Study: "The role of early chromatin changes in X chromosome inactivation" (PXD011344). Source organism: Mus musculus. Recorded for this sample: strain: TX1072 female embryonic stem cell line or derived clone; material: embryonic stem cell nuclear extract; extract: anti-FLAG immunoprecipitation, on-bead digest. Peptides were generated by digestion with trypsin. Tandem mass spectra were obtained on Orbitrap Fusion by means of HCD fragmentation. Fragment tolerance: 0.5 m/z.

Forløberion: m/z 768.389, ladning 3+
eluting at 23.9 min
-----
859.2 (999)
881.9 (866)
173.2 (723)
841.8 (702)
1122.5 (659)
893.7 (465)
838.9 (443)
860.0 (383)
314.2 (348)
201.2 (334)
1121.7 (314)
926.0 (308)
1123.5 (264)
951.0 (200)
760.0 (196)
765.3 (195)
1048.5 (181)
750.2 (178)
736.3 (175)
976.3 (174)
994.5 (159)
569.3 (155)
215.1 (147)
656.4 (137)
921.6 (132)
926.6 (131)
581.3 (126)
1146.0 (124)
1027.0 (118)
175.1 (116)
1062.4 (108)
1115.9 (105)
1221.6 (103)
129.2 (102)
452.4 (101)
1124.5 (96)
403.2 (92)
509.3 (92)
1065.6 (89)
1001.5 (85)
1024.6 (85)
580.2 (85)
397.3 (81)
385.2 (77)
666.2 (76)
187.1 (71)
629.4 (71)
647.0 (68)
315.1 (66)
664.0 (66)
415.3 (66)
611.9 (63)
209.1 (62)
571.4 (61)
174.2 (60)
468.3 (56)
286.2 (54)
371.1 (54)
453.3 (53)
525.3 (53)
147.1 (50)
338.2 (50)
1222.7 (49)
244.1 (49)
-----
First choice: [+42.0106]-MDGGNRSVVSEFILQGLSHSK (55%)
Explained peaks: b8 = 859.2, y16++ = 893.7, b15++ = 838.9, y17++ = 951.0, b14-H2O++ = 765.3, b6-NH3 = 656.4, b19-NH3++ or b19-H2O++ = 1027.0, y1-H2O = 129.2, b4 = 403.2, y20++ = 1065.6, b4-H2O = 385.2, y5 = 571.4, y5++ = 286.2, y3 = 371.1, y1 = 147.1